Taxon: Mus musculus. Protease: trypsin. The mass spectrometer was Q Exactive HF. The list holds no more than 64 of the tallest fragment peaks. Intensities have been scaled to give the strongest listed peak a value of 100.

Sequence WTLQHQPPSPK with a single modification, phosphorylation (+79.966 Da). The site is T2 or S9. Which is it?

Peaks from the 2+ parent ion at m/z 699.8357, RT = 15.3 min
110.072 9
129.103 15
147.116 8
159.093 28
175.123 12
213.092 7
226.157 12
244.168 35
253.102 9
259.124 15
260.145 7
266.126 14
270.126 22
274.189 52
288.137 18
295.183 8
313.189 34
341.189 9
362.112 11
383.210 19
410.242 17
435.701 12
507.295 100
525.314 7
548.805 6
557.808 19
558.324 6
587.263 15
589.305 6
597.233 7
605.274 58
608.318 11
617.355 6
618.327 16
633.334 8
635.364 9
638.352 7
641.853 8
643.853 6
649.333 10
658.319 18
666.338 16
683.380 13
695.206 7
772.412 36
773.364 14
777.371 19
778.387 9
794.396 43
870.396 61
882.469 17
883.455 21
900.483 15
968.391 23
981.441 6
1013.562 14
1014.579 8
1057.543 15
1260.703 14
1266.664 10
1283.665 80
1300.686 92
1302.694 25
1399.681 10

The site turns out to be S9: WTLQHQPPS[Phospho]PK. Judged by y5 at 605.274, b6 at 794.396 and y7 at 870.396, the fit is to S9 and not to T2.

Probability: 99%
Peaks accounted for: 110.072 is immonium H, 129.103 is y1-H2O, 147.116 is y1, 159.093 is immonium W, 226.157 is y2-H2O, 244.168 is y2, 260.145 is a2, 266.126 is int QH, 270.126 is b2-H2O, 288.137 is b2, 313.189 is y3-H3PO4, 362.112 is int PPS[Phospho], 383.210 is b3-H2O, 410.242 is y4-H3PO4, 435.701 is y7++, 507.295 is y5-H3PO4, 557.808 is y10-H3PO4++, 587.263 is y5-H2O, 605.274 is y5, 635.364 is y6-H3PO4, 666.338 is b5, 772.412 is y7-H3PO4, 777.371 is b6-NH3, 794.396 is b6, 870.396 is y7, 900.483 is y8-H3PO4, 1013.562 is y9-H3PO4